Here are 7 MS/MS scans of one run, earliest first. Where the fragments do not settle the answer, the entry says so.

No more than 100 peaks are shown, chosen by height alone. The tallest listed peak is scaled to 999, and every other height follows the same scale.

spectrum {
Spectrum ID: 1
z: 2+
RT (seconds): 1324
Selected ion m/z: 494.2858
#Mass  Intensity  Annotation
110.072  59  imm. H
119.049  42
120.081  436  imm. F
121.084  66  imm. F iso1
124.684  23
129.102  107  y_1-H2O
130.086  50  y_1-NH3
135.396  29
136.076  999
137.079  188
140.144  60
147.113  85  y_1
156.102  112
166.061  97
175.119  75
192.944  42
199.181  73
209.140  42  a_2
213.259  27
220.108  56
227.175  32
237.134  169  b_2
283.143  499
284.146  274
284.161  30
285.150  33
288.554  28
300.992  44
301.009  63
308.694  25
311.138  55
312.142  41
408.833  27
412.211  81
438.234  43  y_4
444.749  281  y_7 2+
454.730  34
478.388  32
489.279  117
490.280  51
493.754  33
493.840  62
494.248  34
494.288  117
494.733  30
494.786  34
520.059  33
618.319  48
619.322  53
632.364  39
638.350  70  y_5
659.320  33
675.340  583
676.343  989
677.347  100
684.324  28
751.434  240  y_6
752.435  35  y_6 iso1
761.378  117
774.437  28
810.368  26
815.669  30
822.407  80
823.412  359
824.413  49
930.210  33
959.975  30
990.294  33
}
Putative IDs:
1. VHLK[Lactyl]GSFK: strong
Mass error: +2.2 ppm; Order not shown by the fragments: G5-F7

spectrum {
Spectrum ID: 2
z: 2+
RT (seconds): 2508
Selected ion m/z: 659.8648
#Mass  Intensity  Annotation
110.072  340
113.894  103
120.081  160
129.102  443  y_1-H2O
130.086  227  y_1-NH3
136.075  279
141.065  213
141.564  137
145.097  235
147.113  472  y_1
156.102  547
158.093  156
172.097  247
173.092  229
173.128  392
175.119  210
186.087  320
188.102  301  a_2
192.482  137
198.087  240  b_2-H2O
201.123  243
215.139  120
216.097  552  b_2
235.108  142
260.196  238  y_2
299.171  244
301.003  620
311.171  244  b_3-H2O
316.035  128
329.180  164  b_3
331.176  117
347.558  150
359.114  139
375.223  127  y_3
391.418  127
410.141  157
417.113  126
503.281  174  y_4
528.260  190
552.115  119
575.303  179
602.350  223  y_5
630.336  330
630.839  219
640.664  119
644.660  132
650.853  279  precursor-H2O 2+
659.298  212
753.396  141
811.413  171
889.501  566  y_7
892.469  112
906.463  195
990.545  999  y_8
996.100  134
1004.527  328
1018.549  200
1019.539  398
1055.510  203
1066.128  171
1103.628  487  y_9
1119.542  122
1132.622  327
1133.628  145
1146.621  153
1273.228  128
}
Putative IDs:
1. NTLTSK[Lactyl]VQDLK: strong
Mass error: +0.8 ppm; Order not shown by the fragments: N1-T2, S5-K6

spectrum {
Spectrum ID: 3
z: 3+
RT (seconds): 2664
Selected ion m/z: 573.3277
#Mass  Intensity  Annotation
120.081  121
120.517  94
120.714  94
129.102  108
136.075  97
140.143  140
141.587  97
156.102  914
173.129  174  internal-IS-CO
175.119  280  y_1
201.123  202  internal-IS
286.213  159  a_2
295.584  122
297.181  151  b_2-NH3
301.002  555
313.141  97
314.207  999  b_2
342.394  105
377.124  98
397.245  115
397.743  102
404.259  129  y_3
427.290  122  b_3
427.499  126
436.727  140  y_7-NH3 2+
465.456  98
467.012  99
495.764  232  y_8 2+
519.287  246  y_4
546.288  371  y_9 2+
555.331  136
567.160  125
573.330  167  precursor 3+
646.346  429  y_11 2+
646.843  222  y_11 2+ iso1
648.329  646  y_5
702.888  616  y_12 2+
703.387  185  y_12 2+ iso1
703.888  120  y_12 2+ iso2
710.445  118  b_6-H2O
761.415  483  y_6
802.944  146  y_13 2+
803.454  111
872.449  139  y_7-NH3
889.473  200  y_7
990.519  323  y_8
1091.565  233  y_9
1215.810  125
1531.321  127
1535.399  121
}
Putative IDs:
1. LK[Lactyl]ISLTTQLEDTKR: strong
Mass error: -0.5 ppm; Order not shown by the fragments: S4-L5, T12-K13

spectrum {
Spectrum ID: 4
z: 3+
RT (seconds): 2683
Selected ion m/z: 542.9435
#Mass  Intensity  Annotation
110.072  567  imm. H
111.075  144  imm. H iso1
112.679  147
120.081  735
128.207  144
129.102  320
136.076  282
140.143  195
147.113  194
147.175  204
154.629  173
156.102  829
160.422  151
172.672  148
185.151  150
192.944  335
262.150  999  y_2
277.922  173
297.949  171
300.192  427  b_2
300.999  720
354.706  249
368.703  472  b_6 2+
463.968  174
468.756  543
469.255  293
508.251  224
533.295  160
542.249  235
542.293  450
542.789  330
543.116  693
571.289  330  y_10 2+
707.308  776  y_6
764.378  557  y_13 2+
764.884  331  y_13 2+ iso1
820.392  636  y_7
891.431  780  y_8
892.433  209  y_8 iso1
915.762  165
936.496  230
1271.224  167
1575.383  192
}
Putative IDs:
1. VK[Lactyl]ADLHALGSWDSR: moderate

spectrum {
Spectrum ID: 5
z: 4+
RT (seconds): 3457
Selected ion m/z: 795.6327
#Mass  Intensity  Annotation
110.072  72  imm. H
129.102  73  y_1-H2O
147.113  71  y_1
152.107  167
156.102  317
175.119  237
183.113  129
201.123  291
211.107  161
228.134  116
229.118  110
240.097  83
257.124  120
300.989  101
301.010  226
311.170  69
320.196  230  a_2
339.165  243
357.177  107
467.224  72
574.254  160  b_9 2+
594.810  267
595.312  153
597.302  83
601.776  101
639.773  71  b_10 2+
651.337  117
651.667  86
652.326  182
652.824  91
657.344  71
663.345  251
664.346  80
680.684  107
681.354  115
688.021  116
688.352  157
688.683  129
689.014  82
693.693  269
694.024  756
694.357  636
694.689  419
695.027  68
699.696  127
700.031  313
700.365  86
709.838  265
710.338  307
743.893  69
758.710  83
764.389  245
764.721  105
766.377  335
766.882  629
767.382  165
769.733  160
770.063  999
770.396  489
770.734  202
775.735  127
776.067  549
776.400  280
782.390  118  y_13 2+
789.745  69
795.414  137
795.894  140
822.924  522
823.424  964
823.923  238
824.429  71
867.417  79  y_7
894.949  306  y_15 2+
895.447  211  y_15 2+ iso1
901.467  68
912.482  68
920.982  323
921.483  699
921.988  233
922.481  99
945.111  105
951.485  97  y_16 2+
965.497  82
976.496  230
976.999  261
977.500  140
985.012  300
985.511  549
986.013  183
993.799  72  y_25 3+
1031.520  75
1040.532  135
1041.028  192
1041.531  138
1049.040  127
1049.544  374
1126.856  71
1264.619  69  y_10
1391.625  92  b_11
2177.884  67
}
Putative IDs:
1. K[Lactyl]FMSMHQQGMLPQGEIFHLYNDSQLK: weak

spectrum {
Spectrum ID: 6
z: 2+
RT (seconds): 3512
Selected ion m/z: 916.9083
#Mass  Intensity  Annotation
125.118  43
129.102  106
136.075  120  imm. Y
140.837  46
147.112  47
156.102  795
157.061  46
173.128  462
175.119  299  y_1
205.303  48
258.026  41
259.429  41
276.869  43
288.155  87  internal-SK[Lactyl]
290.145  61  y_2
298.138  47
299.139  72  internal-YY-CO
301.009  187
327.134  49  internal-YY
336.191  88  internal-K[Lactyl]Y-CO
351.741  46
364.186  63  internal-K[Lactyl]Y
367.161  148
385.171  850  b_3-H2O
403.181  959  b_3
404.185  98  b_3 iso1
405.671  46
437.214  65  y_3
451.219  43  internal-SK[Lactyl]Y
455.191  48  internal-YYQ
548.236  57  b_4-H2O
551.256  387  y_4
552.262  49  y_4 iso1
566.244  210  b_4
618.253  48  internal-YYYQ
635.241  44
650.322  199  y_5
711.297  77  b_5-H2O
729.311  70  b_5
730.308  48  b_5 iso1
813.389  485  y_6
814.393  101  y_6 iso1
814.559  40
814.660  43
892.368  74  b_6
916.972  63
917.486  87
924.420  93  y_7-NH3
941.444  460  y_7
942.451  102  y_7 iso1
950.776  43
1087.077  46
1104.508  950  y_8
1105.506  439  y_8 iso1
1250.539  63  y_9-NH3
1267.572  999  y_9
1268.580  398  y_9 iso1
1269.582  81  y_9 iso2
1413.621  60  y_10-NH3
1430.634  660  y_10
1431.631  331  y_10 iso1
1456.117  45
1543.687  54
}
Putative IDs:
1. DSK[Lactyl]YYYQYVNFDR: strong
Mass error: -1.8 ppm; Order not shown by the fragments: D1-K3

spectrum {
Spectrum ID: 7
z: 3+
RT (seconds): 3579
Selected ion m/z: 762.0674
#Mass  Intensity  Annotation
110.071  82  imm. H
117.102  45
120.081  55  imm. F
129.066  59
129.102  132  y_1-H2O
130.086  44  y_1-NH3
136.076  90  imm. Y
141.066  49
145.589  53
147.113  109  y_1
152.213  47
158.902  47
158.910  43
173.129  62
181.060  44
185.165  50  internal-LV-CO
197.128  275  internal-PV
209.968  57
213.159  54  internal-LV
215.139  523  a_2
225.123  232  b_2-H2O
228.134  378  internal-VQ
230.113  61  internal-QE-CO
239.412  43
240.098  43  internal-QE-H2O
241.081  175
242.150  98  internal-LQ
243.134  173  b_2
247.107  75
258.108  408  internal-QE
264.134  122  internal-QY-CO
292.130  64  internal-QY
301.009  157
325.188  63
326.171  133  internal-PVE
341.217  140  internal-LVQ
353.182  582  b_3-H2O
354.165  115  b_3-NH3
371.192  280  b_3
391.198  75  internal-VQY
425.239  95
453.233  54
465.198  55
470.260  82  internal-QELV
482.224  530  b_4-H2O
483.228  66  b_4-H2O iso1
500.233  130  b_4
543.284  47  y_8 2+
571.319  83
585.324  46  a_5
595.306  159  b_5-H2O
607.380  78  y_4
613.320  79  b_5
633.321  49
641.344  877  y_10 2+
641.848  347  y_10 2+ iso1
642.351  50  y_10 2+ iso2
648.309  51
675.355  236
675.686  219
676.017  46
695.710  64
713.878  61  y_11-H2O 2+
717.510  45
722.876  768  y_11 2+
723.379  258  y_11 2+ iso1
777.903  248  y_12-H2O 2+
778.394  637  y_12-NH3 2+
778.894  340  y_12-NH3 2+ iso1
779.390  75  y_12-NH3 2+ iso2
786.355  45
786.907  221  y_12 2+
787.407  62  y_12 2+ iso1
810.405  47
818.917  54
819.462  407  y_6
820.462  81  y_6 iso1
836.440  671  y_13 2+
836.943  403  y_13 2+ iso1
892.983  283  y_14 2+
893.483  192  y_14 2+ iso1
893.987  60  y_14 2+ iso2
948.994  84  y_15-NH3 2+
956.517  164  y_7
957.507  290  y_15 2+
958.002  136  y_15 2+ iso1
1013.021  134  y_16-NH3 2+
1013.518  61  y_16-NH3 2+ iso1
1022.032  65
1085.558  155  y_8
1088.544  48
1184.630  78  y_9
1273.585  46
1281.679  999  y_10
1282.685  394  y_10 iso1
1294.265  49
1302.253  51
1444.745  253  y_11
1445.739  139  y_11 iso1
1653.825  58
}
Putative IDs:
1. ELQELVQYPVEHPDK[Lactyl]FLK: strong
Mass error: +0.7 ppm; Order not shown by the fragments: E1-L2, P13-D14, K15-L17

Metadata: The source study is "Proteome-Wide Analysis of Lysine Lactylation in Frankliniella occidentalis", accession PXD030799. Source species: Frankliniella sp. BIOUG14947-G11. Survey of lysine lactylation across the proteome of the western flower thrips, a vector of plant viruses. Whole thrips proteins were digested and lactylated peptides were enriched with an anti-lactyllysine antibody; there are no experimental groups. Experimental condition: material: whole insect; extract: anti-lactyllysine immunoaffinity enrichment. The protease here was trypsin. Instrument: Q Exactive HF; fragmentation: HCD.